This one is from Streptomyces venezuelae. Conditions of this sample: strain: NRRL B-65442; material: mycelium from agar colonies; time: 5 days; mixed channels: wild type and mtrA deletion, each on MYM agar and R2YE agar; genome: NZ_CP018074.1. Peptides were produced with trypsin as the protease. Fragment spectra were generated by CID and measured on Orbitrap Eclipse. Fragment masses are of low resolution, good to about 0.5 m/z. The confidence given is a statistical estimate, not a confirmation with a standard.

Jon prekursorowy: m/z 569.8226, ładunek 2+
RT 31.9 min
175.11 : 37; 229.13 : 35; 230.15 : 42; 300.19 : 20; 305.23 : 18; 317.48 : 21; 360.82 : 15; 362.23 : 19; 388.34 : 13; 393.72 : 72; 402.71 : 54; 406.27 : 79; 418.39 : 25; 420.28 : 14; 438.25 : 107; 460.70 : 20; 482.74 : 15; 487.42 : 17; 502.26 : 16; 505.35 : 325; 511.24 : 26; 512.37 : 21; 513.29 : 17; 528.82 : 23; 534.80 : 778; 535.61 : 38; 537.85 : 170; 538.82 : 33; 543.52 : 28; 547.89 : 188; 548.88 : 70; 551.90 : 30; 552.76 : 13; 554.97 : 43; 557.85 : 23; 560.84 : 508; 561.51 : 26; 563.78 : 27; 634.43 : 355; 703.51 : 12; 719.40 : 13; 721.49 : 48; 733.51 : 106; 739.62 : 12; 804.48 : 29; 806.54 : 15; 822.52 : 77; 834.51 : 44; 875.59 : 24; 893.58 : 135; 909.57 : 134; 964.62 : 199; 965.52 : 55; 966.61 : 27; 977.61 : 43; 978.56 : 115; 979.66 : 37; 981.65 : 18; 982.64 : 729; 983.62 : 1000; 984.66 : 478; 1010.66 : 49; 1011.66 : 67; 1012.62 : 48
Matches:
1) [TMTpro]-TVESTAAR - almost certain
Molecular formula: C41[13C]7H84N12[15N]2O17
Calculated mass: 1137.6314 Da
Precursor error: -0.7 ppm
Explained intensity: 30%
Bond coverage: 6 of 7
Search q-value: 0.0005
Protein: Pyruvate dehydrogenase (Acetyl-transferring) E1 component subunit alpha (pdhA, A0A5P2DQX7)
Observed mass: 1137.631 Da
Assigned peaks: {"y1": 175.11, "y4": 418.39, "y5": 505.35, "y7": 733.51, "b1": 406.27, "b4": 721.49, "b5": 822.52, "b6": 893.58, "b7": 964.62, "y2-NH3": 229.13, "b4-H2O": 703.51, "b5-H2O": 804.48, "b6-H2O": 875.59, "y6 or b3": 634.43, "precursor-H2O^2": 560.84, "b7+i": 965.52}